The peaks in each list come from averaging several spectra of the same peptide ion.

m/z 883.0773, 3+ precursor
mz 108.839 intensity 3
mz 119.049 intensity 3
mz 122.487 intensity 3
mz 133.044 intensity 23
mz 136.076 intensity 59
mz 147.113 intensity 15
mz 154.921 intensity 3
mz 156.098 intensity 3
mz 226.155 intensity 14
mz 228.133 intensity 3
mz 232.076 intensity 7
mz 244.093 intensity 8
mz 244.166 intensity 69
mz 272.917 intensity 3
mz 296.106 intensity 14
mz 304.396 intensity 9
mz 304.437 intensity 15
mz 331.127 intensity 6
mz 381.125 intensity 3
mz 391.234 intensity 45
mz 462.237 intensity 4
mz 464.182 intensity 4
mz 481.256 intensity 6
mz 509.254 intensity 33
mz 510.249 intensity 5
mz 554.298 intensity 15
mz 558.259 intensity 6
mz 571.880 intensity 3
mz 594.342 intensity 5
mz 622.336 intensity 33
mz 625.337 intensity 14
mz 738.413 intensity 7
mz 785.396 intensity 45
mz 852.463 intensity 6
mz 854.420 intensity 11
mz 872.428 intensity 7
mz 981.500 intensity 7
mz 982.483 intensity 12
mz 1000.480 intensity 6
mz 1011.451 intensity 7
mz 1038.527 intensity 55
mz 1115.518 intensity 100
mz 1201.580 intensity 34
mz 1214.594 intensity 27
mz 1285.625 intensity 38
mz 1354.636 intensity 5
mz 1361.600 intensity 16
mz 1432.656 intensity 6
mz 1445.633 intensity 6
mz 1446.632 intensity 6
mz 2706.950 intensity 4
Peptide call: Q(pyro)FLHIYSQDVAC(cam)YGEN(deam)LAYFPK
Match probability: 95%
Modified residues: cyclisation to pyroglutamate on Q1, carbamidomethylation on C12 and deamidation on N16 | Elemental formula: C124H171N27O36S | Calculated monoisotopic mass: 2646.2101 Da | Explained intensity: 75%
Peaks accounted for: 1115.518 b9, 244.166 y2, 136.076 immonium Y, 391.234 y3, 785.396 b6, 1285.625 b11, 622.336 b5, 509.254 b4, 1214.594 b10, 133.044 immonium C(cam), 554.298 y4, 147.113 y1, 625.337 y5, 226.155 y2-H2O, 982.483 y8, 854.420 b7-H2O, 244.093 internal QD, 232.076 internal AC(cam), 738.413 y6, 872.428 b7, 1000.480 b8, 1446.632 b12 13C, 1445.633 b12, 558.259 b9^2, 481.256 a4, 331.127 internal SQD, 510.249 b4 13C, 594.342 a5, 381.125 internal C(cam)YG

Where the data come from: The biological source of the sample is Escherichia coli. Peptides were fragmented with HCD.